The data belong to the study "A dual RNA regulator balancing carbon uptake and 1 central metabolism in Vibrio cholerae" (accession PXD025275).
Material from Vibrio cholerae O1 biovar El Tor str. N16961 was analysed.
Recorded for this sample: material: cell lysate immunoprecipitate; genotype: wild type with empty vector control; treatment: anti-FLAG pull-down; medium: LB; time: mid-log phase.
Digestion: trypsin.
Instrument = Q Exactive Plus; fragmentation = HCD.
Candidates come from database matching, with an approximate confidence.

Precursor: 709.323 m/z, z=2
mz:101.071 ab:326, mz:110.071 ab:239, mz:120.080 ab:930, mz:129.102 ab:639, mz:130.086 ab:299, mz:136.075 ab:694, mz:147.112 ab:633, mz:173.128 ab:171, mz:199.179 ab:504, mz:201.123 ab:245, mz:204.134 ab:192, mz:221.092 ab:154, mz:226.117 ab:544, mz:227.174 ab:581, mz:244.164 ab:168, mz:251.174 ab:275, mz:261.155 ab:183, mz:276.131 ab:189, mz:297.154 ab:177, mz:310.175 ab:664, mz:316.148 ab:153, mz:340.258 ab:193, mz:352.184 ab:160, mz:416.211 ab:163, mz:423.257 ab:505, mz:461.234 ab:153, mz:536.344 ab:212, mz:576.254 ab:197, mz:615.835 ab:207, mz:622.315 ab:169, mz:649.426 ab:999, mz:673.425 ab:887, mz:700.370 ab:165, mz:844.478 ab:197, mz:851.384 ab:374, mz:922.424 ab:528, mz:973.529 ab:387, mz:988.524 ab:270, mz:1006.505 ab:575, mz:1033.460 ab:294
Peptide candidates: {"YGFQAFQDAENK": "confident"}
PTMs: none
Molecular formula: C64H88N16O21
Matched intensity: 37%
Precursor neutral mass: 1416.631 Da
Residues whose order the peaks leave open: Y1-G2, F3-Q4, F6-Q7, A9-E10
Fragment assignments: 147.112 = y1 | 261.155 = y2 | 461.234 = y4 | 576.254 = y5 | 851.384 = y7 | 922.424 = y8 | 221.092 = b2 | 129.102 = y1-H2O | 130.086 = y1-NH3 | 1033.460 = y9-NH3 | 101.071 = imm(Q) | 120.080 = imm(F) | 136.075 = imm(Y)